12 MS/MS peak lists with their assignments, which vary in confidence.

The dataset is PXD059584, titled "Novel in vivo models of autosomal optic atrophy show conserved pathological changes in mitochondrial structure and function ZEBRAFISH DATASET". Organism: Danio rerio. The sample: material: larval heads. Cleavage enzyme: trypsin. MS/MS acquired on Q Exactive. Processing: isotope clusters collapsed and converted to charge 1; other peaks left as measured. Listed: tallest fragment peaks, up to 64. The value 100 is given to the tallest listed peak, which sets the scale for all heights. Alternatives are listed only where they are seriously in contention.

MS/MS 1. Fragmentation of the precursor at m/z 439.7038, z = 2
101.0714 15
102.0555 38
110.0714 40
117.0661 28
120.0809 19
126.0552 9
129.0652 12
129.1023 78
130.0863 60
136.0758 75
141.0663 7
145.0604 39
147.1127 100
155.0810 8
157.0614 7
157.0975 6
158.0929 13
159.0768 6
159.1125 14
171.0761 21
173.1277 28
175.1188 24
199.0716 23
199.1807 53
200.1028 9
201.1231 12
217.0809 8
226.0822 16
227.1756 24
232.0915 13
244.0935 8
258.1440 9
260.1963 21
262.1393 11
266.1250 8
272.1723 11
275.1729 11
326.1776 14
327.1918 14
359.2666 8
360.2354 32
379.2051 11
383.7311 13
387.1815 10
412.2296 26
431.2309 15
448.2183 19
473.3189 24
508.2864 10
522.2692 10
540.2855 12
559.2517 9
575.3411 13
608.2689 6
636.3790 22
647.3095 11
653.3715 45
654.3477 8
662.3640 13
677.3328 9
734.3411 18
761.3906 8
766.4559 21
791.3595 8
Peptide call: SGSAQWDK
Certainty: probable, 85%
Next best: none found
Explained intensity: 32%
Bonds covered: 6 of 7
Observed mass: 877.393 Da
Order not fixed by the main ion series: A4-Q5
Annotation: 147.1127 = y1; 262.1393 = y2; 448.2183 = y3; 647.3095 = y5; 734.3411 = y6; 791.3595 = y7; 145.0604 = b2; 232.0915 = b3; 129.1023 = y1-H2O; 130.0863 = y1-NH3; 559.2517 = y4-NH3; 387.1815 = y7-H2O^2; 117.0661 = a2; 101.0714 = immonium Q

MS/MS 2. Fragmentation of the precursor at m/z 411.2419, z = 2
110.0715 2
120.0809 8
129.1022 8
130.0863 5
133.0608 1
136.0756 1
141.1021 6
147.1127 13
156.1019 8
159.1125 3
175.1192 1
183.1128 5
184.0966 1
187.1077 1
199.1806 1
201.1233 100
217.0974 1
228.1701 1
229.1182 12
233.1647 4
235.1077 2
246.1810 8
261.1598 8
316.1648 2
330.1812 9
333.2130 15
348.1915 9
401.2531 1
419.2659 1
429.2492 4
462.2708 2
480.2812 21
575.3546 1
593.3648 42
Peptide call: DIIFSVK
Certainty: probable, 90%
Next best: none found
Explained intensity: 89%
Bonds covered: 5 of 6
Observed mass: 820.469 Da
Order not fixed by the main ion series: D1-I2
Annotation: 147.1127 = y1; 246.1810 = y2; 333.2130 = y3; 480.2812 = y4; 593.3648 = y5; 229.1182 = b2; 129.1022 = y1-H2O; 130.0863 = y1-NH3; 228.1701 = y2-H2O; 462.2708 = y4-H2O; 575.3546 = y5-H2O; 201.1233 = a2; 159.1125 = SV-CO internal; 187.1077 = SV internal; 217.0974 = FS-H2O internal; 233.1647 = IF-CO internal; 235.1077 = FS internal; 261.1598 = IF internal; 330.1812 = IFS-H2O internal; 348.1915 = IFS internal; 120.0809 = immonium F

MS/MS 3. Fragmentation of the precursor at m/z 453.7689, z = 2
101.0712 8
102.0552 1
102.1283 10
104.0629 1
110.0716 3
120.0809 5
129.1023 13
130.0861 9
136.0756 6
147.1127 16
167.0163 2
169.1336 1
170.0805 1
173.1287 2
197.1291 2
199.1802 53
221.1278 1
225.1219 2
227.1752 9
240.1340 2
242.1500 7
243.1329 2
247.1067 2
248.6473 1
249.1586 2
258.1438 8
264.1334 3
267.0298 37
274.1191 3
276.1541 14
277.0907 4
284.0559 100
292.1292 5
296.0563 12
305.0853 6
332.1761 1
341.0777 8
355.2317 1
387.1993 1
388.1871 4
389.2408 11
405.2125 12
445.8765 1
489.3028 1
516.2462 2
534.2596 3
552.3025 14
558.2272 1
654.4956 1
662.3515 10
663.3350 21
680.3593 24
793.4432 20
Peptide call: LLQYLEK
Certainty: probable, 95%
Next best: none found
Explained intensity: 55%
Bonds covered: 6 of 6
Observed mass: 905.523 Da
Order not fixed by the main ion series: none
Annotation: 147.1127 = y1; 276.1541 = y2; 389.2408 = y3; 552.3025 = y4; 680.3593 = y5; 793.4432 = y6; 227.1752 = b2; 355.2317 = b3; 129.1023 = y1-H2O; 130.0861 = y1-NH3; 258.1438 = y2-H2O; 662.3515 = y5-H2O; 663.3350 = y5-NH3; 199.1802 = a2; 225.1219 = LE-H2O internal; 242.1500 = LQ internal; 243.1329 = LE internal; 264.1334 = QY-CO internal; 292.1292 = QY internal; 405.2125 = LQY internal; 101.0712 = immonium Q; 102.0552 = immonium E; 136.0756 = immonium Y

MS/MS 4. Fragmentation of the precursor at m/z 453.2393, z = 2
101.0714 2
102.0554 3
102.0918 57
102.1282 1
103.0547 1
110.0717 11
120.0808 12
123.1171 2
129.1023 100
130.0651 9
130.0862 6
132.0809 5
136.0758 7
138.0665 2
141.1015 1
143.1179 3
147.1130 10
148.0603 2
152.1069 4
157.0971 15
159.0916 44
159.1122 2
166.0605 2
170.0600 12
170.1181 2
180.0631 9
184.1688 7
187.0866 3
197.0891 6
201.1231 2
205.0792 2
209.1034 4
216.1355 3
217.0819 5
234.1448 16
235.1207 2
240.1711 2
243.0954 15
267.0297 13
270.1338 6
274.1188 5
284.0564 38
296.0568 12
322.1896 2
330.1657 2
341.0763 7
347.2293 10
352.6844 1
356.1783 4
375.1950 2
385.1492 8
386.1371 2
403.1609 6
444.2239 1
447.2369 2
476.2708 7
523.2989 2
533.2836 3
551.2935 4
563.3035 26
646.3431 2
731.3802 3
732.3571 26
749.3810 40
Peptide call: GVWSELSK
Certainty: probable, 95%
Next best: none found
Explained intensity: 54%
Bonds covered: 6 of 7
Observed mass: 904.464 Da
Order not fixed by the main ion series: G1-V2
Annotation: 147.1130 = y1; 234.1448 = y2; 347.2293 = y3; 476.2708 = y4; 563.3035 = y5; 749.3810 = y6; 375.1950 = y6^2; 157.0971 = b2; 130.0862 = y1-NH3; 216.1355 = y2-H2O; 732.3571 = y6-NH3; 129.1023 = a2; 201.1231 = LS internal; 217.0819 = SE internal; 274.1188 = WS internal; 330.1657 = SEL internal; 385.1492 = WSE-H2O internal; 403.1609 = WSE internal; 102.0554 = immonium E; 159.0916 = immonium W

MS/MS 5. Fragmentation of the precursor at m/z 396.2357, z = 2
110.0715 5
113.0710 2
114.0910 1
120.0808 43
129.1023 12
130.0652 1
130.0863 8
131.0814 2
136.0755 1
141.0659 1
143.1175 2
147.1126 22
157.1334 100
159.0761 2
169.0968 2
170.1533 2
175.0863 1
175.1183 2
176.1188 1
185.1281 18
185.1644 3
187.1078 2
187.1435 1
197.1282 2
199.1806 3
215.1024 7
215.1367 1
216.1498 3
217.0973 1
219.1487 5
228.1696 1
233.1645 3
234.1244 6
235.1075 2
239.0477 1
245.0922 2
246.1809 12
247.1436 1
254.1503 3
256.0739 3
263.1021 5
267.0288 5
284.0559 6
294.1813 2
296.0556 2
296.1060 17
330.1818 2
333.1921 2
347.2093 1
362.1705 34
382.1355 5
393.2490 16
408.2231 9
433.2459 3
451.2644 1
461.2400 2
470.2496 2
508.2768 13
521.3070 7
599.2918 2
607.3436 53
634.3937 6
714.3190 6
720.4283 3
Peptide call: AIVDFVK
Certainty: probable, 95%
Next best: none found
Explained intensity: 72%
Bonds covered: 6 of 6
Observed mass: 790.457 Da
Order not fixed by the main ion series: none
Annotation: 147.1126 = y1; 246.1809 = y2; 393.2490 = y3; 508.2768 = y4; 607.3436 = y5; 720.4283 = y6; 185.1281 = b2; 129.1023 = y1-H2O; 130.0863 = y1-NH3; 228.1696 = y2-H2O; 157.1334 = a2; 187.1078 = VD-CO internal; 215.1024 = VD internal; 219.1487 = FV-CO internal; 235.1075 = DF-CO internal; 247.1436 = FV internal; 263.1021 = DF internal; 362.1705 = VDF internal; 461.2400 = VDFV internal; 120.0808 = immonium F

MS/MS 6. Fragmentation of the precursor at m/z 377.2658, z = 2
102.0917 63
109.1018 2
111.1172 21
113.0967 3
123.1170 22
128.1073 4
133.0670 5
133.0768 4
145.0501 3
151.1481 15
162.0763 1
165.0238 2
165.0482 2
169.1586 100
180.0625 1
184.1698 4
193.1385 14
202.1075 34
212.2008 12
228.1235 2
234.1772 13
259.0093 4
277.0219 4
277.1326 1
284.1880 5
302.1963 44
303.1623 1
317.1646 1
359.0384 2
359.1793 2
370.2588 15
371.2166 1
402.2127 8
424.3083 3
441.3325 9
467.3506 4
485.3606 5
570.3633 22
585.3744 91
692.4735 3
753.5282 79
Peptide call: unidentified
Observed mass: 752.517 Da

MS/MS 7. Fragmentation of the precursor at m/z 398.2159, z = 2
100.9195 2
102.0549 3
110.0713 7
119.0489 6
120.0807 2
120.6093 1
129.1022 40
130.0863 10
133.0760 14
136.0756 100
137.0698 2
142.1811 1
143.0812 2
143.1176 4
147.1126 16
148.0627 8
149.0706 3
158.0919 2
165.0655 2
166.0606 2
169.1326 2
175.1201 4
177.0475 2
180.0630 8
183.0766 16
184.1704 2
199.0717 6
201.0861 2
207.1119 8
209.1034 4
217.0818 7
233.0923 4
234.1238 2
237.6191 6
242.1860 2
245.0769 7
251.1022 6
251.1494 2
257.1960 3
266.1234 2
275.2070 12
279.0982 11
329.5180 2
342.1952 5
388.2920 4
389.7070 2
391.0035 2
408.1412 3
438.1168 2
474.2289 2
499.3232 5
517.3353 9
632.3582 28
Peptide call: no confident match
Observed mass: 794.417 Da

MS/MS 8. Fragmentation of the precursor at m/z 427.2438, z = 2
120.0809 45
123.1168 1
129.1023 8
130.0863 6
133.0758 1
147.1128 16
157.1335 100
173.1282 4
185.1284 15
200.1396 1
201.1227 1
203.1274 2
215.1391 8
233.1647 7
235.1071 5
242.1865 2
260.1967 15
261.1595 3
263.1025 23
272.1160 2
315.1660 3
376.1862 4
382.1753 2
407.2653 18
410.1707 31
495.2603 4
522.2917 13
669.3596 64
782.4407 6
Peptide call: ALFDFLK
Certainty: secure, 98%
Next best: none found
Explained intensity: 93%
Bonds covered: 6 of 6
Observed mass: 852.473 Da
Order not fixed by the main ion series: none
Annotation: 147.1128 = y1; 260.1967 = y2; 407.2653 = y3; 522.2917 = y4; 669.3596 = y5; 782.4407 = y6; 185.1284 = b2; 129.1023 = y1-H2O; 130.0863 = y1-NH3; 242.1865 = y2-H2O; 157.1335 = a2; 233.1647 = LF-CO internal; 235.1071 = FD-CO internal; 261.1595 = LF internal; 263.1025 = FD internal; 376.1862 = LFD internal; 410.1707 = FDF internal; 120.0809 = immonium F

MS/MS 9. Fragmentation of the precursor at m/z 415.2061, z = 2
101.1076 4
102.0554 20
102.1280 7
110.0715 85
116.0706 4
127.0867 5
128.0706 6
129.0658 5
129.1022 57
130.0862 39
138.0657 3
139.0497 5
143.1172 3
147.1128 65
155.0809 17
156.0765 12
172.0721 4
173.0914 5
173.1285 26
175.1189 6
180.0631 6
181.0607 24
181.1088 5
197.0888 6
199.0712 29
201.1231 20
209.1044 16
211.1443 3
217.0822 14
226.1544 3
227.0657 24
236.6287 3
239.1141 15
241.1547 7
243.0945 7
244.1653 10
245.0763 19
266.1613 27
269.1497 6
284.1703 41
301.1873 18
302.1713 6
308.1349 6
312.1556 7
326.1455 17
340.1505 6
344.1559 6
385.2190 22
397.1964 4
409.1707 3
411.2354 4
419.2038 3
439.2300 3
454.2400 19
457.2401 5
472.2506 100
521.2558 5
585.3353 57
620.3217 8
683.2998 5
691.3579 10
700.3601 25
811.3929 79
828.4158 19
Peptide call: EDLSTHK
Certainty: probable, 95%
Next best: none found
Explained intensity: 66%
Bonds covered: 6 of 6
Observed mass: 828.398 Da
Order not fixed by the main ion series: none
Annotation: 147.1128 = y1; 284.1703 = y2; 385.2190 = y3; 472.2506 = y4; 236.6287 = y4^2; 585.3353 = y5; 700.3601 = y6; 245.0763 = b2; 683.2998 = b6; 129.1022 = y1-H2O; 130.0862 = y1-NH3; 266.1613 = y2-H2O; 454.2400 = y4-H2O; 227.0657 = b2-H2O; 340.1505 = b3-H2O; 102.0554 = a1; 217.0822 = a2; 173.1285 = LS-CO internal; 201.1231 = LS internal; 239.1141 = TH internal; 302.1713 = LST internal; 308.1349 = STH-H2O internal; 326.1455 = STH internal; 439.2300 = LSTH internal; 101.1076 = immonium K; 110.0715 = immonium H

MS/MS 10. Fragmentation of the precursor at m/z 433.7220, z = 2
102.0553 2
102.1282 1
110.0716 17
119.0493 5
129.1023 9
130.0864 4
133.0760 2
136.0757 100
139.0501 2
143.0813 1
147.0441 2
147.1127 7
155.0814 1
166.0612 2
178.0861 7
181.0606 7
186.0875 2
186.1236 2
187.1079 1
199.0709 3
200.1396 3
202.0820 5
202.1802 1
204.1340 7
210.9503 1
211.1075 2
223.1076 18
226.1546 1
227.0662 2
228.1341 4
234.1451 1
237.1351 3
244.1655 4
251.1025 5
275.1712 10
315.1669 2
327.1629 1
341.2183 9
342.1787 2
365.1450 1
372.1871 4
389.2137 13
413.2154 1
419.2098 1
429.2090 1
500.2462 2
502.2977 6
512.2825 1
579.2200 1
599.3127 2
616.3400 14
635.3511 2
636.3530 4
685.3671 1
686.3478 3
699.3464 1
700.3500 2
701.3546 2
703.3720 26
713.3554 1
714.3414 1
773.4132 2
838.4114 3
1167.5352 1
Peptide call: YSNINAGK
Certainty: secure, 99%
Next best: none found
Explained intensity: 71%
Bonds covered: 7 of 7
Observed mass: 865.429 Da
Order not fixed by the main ion series: none
Annotation: 147.1127 = y1; 204.1340 = y2; 275.1712 = y3; 389.2137 = y4; 502.2977 = y5; 616.3400 = y6; 703.3720 = y7; 251.1025 = b2; 365.1450 = b3; 129.1023 = y1-H2O; 130.0864 = y1-NH3; 186.1236 = y2-H2O; 187.1079 = y2-NH3; 372.1871 = y4-NH3; 599.3127 = y6-NH3; 685.3671 = y7-H2O; 686.3478 = y7-NH3; 223.1076 = a2; 186.0875 = NA internal; 200.1396 = NI-CO internal; 202.0820 = SN internal; 228.1341 = NI internal; 315.1669 = SNI internal; 342.1787 = NIN internal; 413.2154 = NINA internal; 429.2090 = SNIN internal; 136.0757 = immonium Y

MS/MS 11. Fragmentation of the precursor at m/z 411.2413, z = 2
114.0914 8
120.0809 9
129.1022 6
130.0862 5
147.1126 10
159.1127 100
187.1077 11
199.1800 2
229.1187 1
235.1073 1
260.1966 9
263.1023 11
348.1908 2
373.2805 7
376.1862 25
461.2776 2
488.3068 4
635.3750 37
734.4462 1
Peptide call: SVFDLIK
Certainty: secure, 98%
Next best: none found
Explained intensity: 95%
Bonds covered: 6 of 6
Observed mass: 820.468 Da
Order not fixed by the main ion series: none
Annotation: 147.1126 = y1; 260.1966 = y2; 373.2805 = y3; 488.3068 = y4; 635.3750 = y5; 734.4462 = y6; 187.1077 = b2; 129.1022 = y1-H2O; 130.0862 = y1-NH3; 159.1127 = a2; 229.1187 = DL internal; 235.1073 = FD-CO internal; 263.1023 = FD internal; 376.1862 = FDL internal; 120.0809 = immonium F

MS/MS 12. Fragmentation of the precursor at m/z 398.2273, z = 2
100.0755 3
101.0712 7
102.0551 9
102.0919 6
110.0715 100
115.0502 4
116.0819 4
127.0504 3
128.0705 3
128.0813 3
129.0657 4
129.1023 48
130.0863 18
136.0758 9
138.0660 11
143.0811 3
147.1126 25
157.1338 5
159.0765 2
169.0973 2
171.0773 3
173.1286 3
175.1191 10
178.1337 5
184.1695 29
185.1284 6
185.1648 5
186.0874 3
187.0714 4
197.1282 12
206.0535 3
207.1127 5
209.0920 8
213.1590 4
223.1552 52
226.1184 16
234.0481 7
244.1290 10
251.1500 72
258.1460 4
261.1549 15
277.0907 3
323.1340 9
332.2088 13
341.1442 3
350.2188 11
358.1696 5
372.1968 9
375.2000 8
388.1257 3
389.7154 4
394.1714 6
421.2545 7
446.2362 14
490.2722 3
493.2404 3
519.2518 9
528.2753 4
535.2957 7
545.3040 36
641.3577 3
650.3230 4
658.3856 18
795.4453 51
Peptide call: HLVANNK
Certainty: probable, 95%
Next best: none found
Explained intensity: 69%
Bonds covered: 6 of 6
Observed mass: 794.440 Da
Order not fixed by the main ion series: none
Annotation: 147.1126 = y1; 261.1549 = y2; 375.2000 = y3; 446.2362 = y4; 545.3040 = y5; 658.3856 = y6; 251.1500 = b2; 350.2188 = b3; 421.2545 = b4; 535.2957 = b5; 129.1023 = y1-H2O; 130.0863 = y1-NH3; 244.1290 = y2-NH3; 358.1696 = y3-NH3; 528.2753 = y5-NH3; 641.3577 = y6-NH3; 332.2088 = b3-H2O; 223.1552 = a2; 389.7154 = prec-NH3^2; 795.4453 = prec; 185.1648 = LV-CO internal; 186.0874 = AN internal; 213.1590 = LV internal; 110.0715 = immonium H